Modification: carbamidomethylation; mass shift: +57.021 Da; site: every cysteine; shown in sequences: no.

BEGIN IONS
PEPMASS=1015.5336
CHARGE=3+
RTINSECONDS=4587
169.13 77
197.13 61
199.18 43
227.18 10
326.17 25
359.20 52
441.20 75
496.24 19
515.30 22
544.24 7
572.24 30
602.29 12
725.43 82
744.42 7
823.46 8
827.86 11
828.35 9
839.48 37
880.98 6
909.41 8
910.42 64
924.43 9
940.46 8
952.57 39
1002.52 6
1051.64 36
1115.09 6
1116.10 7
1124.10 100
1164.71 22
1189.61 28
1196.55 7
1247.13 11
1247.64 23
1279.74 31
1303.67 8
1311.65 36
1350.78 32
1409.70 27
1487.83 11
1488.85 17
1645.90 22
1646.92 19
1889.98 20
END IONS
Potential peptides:
#1 ILPVEDMPFLEDGTHADIVLNPLGVPSR [very high]
Molecular formula: C137H218N34O42S | Monoisotopic mass: 3043.5689 Da | Explained intensity: 83% | Bonds covered: 18 of 27 | Protein's organism: Brucella abortus | Observed mass: 3043.579 Da | Residues the ladder does not order: P3-V4, P8-L10, G13-T14, P22-L23, G24-V25, P26-R28
Labelled peaks: 359.20 [y3]; 515.30 [y5]; 725.43 [y7]; 839.48 [y8]; 952.57 [y9]; 1051.64 [y10]; 1164.71 [y11]; 1279.74 [y12]; 1350.78 [y13]; 1487.83 [y14]; 744.42 [y14++]; 1645.90 [y16]; 823.46 [y16++]; 880.98 [y17++]; 1889.98 [y18]; 1124.10 [y21++]; 1189.61 [y22++]; 1247.13 [y23++]; 1311.65 [y24++]; 1409.70 [y26++]; 227.18 [b2]; 1115.09 [y21-H2O++]; 199.18 [a2]; 169.13 [int PV-CO]; 197.13 [int PV]; 326.17 [int PVE]; 441.20 [int PVED]; 572.24 [int PVEDM]; 602.29 [int PFLED]; 1247.64 [y23++ 13C]

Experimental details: Origin (species): Brucella abortus. The sample: strain: 104-M; material: cells. Proteins were cut into peptides with trypsin. Instrument | Q Exactive.